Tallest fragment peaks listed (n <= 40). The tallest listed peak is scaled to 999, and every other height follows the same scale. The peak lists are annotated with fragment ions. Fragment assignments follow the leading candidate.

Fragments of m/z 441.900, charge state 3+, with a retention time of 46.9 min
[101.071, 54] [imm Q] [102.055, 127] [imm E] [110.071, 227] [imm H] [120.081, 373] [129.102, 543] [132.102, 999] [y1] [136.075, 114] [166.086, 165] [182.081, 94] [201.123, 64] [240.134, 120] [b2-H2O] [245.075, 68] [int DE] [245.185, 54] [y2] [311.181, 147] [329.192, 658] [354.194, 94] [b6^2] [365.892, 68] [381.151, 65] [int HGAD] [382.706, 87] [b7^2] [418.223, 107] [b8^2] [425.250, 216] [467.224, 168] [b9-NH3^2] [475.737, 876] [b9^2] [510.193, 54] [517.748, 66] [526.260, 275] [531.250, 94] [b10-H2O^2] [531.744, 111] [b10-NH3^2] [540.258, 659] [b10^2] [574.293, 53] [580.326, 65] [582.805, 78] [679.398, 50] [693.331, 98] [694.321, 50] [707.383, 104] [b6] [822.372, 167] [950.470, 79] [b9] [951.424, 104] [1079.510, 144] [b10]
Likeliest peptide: KELQAHGADELL
Confidence: 99%
Theoretical neutral mass: 1322.6830 Da; Share of listed intensity explained: 55%; Bond coverage: 6 of 11; Organism: Homo sapiens; Observed mass: 1322.678 Da; Stretches of unproven order: K1-H6

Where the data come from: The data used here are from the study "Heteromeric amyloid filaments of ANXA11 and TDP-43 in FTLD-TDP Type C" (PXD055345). The sample analysed here came from Homo sapiens. Sample details: material: prefrontal cortex, sarkosyl-insoluble filament extract; clinical group: FTLD-TDP type C; extract: sarkosyl-insoluble, chymotrypsin digest; fraction: 1. The enzyme used for digestion was chymotrypsin. These are HCD spectra acquired on Q Exactive Plus.